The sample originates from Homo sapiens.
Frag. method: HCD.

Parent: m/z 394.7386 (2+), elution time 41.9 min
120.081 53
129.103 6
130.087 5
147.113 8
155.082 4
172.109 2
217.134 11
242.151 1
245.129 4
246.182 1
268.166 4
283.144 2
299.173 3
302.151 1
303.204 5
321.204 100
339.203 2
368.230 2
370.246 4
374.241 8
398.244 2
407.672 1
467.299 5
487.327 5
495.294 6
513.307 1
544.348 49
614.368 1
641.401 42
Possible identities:
1. FPGLAGVK 0.99
Mods: none
Matched intensity: 94%
From protein: Thioredoxin domain-containing protein 5 (TXNDC5, Q8NBS9)
Location: 368-375
Organism: Homo sapiens
Stretches of unproven order: none
Ion assignments:
ion	m/z
y7²⁺	321.20
imm(F)	120.08
y6	544.35
y7	641.40
a2	217.13
y1	147.11
y4	374.24
internal-PGLAGV	495.29
y1-H2O	129.10
y1-NH3	130.09
y3	303.20
y5	487.33
b2	245.13
internal-PG	155.08
internal-PGL	268.17
internal-GLAG	299.17
internal-PGLA	339.20
y2	246.18
b3	302.15
internal-GLA	242.15